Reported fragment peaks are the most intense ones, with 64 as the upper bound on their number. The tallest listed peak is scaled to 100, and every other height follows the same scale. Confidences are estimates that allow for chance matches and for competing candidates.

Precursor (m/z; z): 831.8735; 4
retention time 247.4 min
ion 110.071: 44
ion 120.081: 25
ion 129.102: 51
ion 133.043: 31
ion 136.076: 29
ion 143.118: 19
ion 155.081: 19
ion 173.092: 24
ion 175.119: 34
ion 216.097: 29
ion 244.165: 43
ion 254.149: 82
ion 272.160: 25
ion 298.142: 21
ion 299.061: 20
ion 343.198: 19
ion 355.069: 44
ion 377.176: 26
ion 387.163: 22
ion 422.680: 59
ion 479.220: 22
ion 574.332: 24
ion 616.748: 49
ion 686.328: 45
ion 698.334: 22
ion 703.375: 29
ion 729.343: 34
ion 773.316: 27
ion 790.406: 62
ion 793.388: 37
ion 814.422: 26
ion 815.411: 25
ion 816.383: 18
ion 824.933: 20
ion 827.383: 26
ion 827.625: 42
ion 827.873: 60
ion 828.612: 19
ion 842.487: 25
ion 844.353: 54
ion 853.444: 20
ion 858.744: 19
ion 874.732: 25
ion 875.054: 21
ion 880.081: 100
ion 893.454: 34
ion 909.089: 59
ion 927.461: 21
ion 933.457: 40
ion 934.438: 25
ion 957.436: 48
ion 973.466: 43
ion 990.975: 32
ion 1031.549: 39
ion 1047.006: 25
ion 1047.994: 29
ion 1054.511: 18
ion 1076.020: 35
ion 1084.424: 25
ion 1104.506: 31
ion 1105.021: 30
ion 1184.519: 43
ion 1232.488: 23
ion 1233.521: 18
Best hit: RHMSTC(+57.02)ALC(+57.02)DFC(+57.02)SLKLEQC(+57.02)HSEASLQR
Confidence: near certain
Molecular formula: C134H218N44O45S5
Calculated monoisotopic mass: 3323.4726 Da
Precursor mass error: -2.3 ppm
Matched intensity: 52%
Species: Homo sapiens
Precursor neutral mass: 3323.465 Da
Residues whose order the peaks leave open: R1-C6, S13-L14, L16-C19, A23-Q26
Identified fragments:
  175.119 y1
  574.332 y5
  703.375 y6
  790.406 y7
  927.461 y8
  729.343 y12++
  793.388 y13++
  893.454 y15++
  973.466 y16++
  1047.006 y17++
  698.334 y17+++
  1104.506 y18++
  1184.519 y19++
  773.316 b6
  387.163 b6++
  844.353 b7
  422.680 b7++
  957.436 b8
  479.220 b8++
  1232.488 b10
  616.748 b10++
  298.142 b5-H2O++
  827.383 p-H2O++++
  827.625 p-NH3++++
  254.149 int(ASL-H2O)
  272.160 int(ASL)
  110.071 Imm-H
  120.081 Imm-F
  133.043 Imm-C(cam)
  827.873 p-NH3++++ isotope

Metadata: The sample was obtained from Homo sapiens. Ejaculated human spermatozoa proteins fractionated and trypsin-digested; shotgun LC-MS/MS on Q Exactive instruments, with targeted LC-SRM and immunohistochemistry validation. Recorded for this sample: material: ejaculated spermatozoa. Enzyme used for proteolysis: trypsin. Fragmented using HCD.